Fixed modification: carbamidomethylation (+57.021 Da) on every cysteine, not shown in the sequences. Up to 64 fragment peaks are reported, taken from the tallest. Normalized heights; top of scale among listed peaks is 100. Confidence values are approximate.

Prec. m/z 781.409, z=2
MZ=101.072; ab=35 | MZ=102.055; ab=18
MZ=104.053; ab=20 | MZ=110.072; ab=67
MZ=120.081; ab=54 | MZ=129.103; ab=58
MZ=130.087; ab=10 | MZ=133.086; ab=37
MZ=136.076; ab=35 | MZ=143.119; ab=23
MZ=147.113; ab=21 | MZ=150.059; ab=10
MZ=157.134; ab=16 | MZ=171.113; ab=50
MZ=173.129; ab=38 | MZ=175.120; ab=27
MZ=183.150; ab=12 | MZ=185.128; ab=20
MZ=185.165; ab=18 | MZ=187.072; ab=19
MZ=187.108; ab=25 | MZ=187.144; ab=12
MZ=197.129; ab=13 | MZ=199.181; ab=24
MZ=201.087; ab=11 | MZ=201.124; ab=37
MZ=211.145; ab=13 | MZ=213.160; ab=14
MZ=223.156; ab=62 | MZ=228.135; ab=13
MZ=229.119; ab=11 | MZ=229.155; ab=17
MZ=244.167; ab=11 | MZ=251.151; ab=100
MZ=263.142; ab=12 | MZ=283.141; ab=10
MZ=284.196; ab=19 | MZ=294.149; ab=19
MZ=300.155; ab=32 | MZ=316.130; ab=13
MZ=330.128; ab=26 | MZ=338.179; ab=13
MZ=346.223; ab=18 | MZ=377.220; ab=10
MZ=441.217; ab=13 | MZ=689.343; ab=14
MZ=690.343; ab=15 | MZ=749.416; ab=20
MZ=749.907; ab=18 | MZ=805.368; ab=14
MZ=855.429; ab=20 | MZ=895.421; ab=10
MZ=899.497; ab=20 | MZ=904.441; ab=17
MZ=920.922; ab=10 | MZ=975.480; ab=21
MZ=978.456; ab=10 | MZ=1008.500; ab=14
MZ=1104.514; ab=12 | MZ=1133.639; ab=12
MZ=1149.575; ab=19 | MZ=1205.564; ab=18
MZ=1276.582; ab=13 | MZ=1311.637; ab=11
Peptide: HLINSSENILFM(ox)K, probability 0.99
Matched intensity: 34%
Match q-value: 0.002
From protein: Thioredoxin domain-containing protein (AXG93_17s1020, A0A176VHX6)
Observed mass: 1560.803 Da
Order not fixed by the main ion series: H1-L2, I3-N8
Fragment assignments: 147.113 y1; 294.149 y2; 441.217 y3; 251.151 b2; 895.421 b8; 129.103 y1-H2O; 130.087 y1-NH3; 377.220 y3-CH4SO; 346.223 b3-H2O; 223.156 a2; 102.055 E immonium; 104.053 M immonium; 110.072 H immonium; 120.081 F immonium

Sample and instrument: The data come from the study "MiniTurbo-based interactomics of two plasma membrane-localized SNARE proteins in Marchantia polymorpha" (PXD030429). In terms of species, the sample is from Marchantia polymorpha. Protein digestion was performed with trypsin. Instrument: Q Exactive; fragmentation: HCD.